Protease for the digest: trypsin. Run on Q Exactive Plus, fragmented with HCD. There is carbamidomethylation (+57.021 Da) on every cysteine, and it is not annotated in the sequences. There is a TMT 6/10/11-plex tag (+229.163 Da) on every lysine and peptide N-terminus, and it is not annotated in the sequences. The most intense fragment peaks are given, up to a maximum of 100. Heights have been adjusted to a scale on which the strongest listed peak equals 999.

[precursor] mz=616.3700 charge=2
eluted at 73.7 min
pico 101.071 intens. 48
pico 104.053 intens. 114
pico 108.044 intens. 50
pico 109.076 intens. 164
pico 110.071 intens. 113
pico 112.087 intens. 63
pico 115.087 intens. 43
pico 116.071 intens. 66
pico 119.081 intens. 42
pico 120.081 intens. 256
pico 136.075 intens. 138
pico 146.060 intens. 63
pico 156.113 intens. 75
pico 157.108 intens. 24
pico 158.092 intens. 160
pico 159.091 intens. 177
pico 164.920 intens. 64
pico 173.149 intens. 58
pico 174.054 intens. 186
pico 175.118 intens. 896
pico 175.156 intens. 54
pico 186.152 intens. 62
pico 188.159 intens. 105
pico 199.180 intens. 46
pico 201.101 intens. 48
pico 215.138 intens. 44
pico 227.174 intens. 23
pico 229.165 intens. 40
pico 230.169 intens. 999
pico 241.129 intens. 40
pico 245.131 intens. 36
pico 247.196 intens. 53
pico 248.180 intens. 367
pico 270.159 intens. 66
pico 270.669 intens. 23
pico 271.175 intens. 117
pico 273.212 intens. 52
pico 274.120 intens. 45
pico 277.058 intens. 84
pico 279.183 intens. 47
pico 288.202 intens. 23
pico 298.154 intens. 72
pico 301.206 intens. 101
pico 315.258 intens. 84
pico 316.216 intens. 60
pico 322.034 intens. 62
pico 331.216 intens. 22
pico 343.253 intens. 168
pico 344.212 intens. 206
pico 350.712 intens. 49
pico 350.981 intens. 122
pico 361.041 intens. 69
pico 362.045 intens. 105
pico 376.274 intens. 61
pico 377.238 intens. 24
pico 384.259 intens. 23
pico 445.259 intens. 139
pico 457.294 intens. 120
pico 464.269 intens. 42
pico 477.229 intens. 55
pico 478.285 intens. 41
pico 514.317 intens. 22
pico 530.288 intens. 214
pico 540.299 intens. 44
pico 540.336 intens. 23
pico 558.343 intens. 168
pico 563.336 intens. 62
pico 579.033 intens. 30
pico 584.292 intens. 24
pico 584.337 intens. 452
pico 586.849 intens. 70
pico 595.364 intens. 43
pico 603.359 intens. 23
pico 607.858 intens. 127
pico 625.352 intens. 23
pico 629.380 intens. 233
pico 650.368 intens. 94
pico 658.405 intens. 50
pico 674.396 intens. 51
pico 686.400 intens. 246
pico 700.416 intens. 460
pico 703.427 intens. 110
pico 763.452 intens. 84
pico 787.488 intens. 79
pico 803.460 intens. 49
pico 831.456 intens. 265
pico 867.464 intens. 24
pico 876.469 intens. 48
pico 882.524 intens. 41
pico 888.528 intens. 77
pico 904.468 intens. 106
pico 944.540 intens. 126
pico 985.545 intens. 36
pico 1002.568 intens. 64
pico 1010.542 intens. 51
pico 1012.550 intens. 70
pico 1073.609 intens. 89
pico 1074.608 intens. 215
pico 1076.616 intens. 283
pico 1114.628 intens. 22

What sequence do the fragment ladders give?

Neutral mass 1230.725 Da (precursor m/z 616.3700, 2+).

y series, C-terminal residue first, counted from water plus a proton (19.018):
y1 175.118: +156.100 = R
y2 288.202: +113.084 = L/I
y(n) 603.359: +315.157 = a gap, left open
y(n) 674.396: +71.037 = A
y(n) 787.488: +113.092 = L/I
y(n) 888.528: +101.040 = T
Between the last y ion and the whole peptide (MH+): 343.20 = N with the terminal +229.16

b ladder (N-terminus first), start = proton (1.007):
b1 344.212: +343.205 = N with the terminal +229.16
b2 445.259: +101.047 = T
b3 558.343: +113.084 = L/I
b4 629.380: +71.037 = A
b5 700.416: +71.036 = A
b6 831.456: +131.040 = M
b7 944.540: +113.084 = L/I
Between the last b ion and the whole peptide (MH+ - H2O): 269.18 = a gap (could be L/I + R, in either order)

The peptide comes out as NTLAAMLIR, calculated mass 1230.732 Da. The steps do not tell L from I, so the letters chosen there are not shown by the ladders.

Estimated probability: 99%
Fragment annotation:
m/z 175.118: y1
m/z 288.202: y2
m/z 603.359: y5
m/z 674.396: y6
m/z 787.488: y7
m/z 888.528: y8
m/z 344.212: b1
m/z 445.259: b2
m/z 558.343: b3
m/z 629.380: b4
m/z 700.416: b5
m/z 831.456: b6
m/z 944.540: b7
m/z 157.108: y1-18
m/z 158.092: y1-17
m/z 271.175: y2-17
m/z 384.259: y3-17
m/z 514.317: y4-18
m/z 540.336: b3-18
m/z 316.216: a1
m/z 803.460: a6
m/z 607.858: precursor-17(2+)
m/z 274.120: internal AAM
m/z 104.053: immonium M
m/z 112.087: immonium R-17
m/z 230.169: whole tag